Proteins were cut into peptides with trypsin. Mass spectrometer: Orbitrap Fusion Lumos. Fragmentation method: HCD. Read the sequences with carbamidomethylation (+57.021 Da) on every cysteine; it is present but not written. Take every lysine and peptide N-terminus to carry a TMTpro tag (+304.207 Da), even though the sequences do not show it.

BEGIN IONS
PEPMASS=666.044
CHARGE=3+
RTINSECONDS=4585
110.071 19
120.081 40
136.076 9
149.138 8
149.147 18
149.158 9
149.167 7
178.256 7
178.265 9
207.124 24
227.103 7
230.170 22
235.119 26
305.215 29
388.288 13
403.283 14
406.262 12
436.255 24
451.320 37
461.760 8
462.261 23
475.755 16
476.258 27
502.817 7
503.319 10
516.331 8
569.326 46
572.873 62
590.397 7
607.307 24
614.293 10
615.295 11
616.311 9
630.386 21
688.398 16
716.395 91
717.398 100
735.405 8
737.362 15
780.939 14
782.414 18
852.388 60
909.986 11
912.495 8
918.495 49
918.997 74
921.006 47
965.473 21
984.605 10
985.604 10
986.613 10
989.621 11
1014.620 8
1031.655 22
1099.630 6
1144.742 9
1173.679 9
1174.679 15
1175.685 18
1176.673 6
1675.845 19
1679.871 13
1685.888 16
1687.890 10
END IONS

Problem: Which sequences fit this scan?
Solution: MWDDLPEVVRK (99%)

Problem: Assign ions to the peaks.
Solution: 451.320 -> y1; 403.283 -> y4^2; 1031.655 -> y6; 516.331 -> y6^2; 1144.742 -> y7; 572.873 -> y7^2; 630.386 -> y8^2; 780.939 -> y10^2; 436.255 -> b1; 737.362 -> b3; 852.388 -> b4; 965.473 -> b5; 590.397 -> y2-17; 1014.620 -> y6-17; 305.215 -> intact tag

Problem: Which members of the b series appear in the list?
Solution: b1, b3, b4 and b5.

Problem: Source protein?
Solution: D-beta-hydroxybutyrate dehydrogenase, mitochondrial (Bdh1, Q80XN0), residues 260 to 270.